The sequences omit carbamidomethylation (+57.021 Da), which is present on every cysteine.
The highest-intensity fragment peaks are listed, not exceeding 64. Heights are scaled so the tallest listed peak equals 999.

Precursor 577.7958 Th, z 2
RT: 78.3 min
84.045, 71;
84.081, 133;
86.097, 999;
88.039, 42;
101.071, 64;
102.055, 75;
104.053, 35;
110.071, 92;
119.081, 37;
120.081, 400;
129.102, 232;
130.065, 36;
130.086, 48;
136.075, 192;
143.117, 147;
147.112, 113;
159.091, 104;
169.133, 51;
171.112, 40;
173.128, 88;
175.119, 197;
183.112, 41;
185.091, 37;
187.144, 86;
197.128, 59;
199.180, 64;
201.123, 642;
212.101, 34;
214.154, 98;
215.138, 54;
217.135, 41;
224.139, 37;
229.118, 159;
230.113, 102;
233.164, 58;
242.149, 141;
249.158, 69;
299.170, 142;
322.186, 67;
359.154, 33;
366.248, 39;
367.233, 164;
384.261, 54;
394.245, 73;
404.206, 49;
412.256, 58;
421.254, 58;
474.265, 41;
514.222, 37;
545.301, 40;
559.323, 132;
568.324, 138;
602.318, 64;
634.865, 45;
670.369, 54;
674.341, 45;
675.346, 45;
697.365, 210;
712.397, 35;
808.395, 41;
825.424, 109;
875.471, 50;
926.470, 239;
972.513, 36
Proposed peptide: DITQEFVFR
Reliability: high, 99%
Alternative assignments: -
PTMs: none | Calculated monoisotopic mass: 1153.5768 Da | Precursor mass error: +0.2 ppm | Matched intensity: 56% | Neutral mass: 1153.577 Da | Residues the ladder does not order: D1-I2
Peak assignments: 86.097: Imm-L/I, 201.123: a2, 120.081: Imm-F, 926.470: y7, 697.365: y5, 175.119: y1, 229.118: b2, 568.324: y4, 825.424: y6, 230.113: internal TQ, 187.144: internal IT-CO, 102.055: Imm-E, 84.045: Imm-E-H2O, 322.186: y2, 101.071: Imm-Q, 197.128: internal IT-H2O, 421.254: y3, 215.138: internal IT, 404.206: y6-H2O 2+, 88.039: a1, 808.395: y6-NH3, 212.101: internal TQ-H2O, 359.154: internal TQE

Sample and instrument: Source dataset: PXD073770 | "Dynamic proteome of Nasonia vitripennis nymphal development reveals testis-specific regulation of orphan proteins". Sample organism: Nasonia vitripennis. Protease used: trypsin. Mass spectrometer: Q Exactive HF.